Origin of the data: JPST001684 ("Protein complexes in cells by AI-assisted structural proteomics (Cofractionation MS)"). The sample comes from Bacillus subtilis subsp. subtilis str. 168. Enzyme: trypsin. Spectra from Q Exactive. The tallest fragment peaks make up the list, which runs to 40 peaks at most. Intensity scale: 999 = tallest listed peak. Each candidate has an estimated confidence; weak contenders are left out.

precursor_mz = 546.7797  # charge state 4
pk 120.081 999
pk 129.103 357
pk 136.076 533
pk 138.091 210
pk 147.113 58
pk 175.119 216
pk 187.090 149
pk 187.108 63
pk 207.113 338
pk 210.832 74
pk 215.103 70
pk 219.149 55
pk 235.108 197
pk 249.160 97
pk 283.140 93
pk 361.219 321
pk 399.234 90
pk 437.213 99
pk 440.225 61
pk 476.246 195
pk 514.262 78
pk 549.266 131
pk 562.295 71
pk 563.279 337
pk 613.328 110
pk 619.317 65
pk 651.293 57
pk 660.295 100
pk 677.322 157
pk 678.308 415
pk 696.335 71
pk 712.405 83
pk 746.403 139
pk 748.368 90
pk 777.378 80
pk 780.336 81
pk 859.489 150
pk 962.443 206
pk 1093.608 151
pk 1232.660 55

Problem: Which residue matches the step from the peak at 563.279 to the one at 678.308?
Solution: The distance between the peaks is 115.029, which fits the residue mass of aspartate (D), 115.027.

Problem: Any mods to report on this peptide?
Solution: Yes, the peptide carries deamidation on N17.

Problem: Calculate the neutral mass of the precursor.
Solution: It comes to 2183.090 Da, via (m/z − 1.00728) × 4.

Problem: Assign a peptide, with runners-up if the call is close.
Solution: GNKVDVVKGEAYFVDSN[Deamidated]SVR, confident, 99%

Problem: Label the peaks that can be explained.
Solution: 175.119 [y1+], 361.219 [y3+], 476.246 [y4+], 563.279 [y5+], 678.308 [y6+], 777.378 [y7+], 399.234 [b4+], 514.262 [b5+], 613.328 [b6+], 712.405 [b7+], 660.295 [y6-H2O+], 283.140 [b3-NH3+], 187.108 [internal SV], 207.113 [internal AY-CO], 215.103 [internal VD], 235.108 [internal AY], 120.081 [Imm-F], 136.076 [Imm-Y]

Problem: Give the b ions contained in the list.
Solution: b4, b5, b6 and b7.

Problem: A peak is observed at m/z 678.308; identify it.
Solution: The peak at m/z 678.308 is the ion y6+, which here means the last 6 residues (DSNSVR), charge 1+.

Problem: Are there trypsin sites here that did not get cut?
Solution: 2 missed, following K3 and K8.

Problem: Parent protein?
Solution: Dihydrolipoyl dehydrogenase (pdhD, P21880), residues 109 to 128.